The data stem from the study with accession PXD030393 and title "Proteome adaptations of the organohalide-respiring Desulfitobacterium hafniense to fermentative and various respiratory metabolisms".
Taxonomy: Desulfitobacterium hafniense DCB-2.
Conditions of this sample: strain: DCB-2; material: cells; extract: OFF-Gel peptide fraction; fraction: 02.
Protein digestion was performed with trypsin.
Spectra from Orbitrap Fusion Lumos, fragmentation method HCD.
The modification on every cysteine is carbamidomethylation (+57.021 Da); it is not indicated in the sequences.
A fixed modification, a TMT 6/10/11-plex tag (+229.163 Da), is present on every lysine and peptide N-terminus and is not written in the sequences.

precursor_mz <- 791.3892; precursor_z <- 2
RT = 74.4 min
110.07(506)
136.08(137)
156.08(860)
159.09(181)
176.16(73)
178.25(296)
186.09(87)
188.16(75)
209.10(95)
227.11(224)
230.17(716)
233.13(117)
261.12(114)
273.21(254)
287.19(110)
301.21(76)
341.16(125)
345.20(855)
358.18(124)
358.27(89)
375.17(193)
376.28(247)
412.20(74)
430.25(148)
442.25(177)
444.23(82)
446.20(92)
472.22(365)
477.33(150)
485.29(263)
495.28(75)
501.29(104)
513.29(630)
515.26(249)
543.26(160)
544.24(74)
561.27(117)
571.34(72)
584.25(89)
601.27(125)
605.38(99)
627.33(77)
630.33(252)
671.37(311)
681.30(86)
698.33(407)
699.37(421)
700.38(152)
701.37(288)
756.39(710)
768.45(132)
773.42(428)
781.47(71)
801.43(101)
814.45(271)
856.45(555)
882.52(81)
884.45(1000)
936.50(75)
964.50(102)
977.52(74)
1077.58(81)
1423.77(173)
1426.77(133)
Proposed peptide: DPAWGQPPYNAH [99%]
Formula: C70[13C]4H101N18[15N]O20; Theoretical neutral mass: 1580.7575 Da; Precursor error: +4.0 ppm; Share of listed intensity explained: 67%; Bonds covered: 10 of 11; From protein: Electron-transferring-flavoprotein dehydrogenase (Dhaf_2774, B8FX79); Protein's organism: Desulfitobacterium hafniense; Peptide ends: one end was not made by the enzyme
Peak labels:
110.07(506) = imm. H
136.08(137) = imm. Y
156.08(860) = y1
159.09(181) = imm. W
176.16(73) = ?
178.25(296) = ?
186.09(87) = int. GQ
188.16(75) = ?
209.10(95) = y2-H2O
227.11(224) = y2
230.17(716) = cleaved tag
233.13(117) = int. PY-CO
261.12(114) = int. PY
273.21(254) = ?
287.19(110) = ?
301.21(76) = ?
341.16(125) = y3
345.20(855) = b1
358.18(124) = int. PPY
358.27(89) = ?
375.17(193) = int. PYN
376.28(247) = ?
412.20(74) = int. PAWG
430.25(148) = ?
442.25(177) = b2
444.23(82) = ?
446.20(92) = int. PYNA
472.22(365) = int. PPYN
477.33(150) = ?
485.29(263) = a3
495.28(75) = b3-H2O
501.29(104) = ?
513.29(630) = b3
515.26(249) = ?
543.26(160) = int. PPYNA
544.24(74) = ?
561.27(117) = ?
571.34(72) = ?
584.25(89) = y5-NH3
601.27(125) = y5
605.38(99) = ?
627.33(77) = ?
630.33(252) = ?
671.37(311) = a4
681.30(86) = y6-NH3
698.33(407) = y6
699.37(421) = b4
700.38(152) = ?
701.37(288) = ?
756.39(710) = b5
768.45(132) = ?
773.42(428) = ?
781.47(71) = ?
801.43(101) = ?
814.45(271) = ?
856.45(555) = a6
882.52(81) = ?
884.45(1000) = b6
936.50(75) = ?
964.50(102) = ?
977.52(74) = ?
1077.58(81) = ?
1423.77(173) = ?
1426.77(133) = ?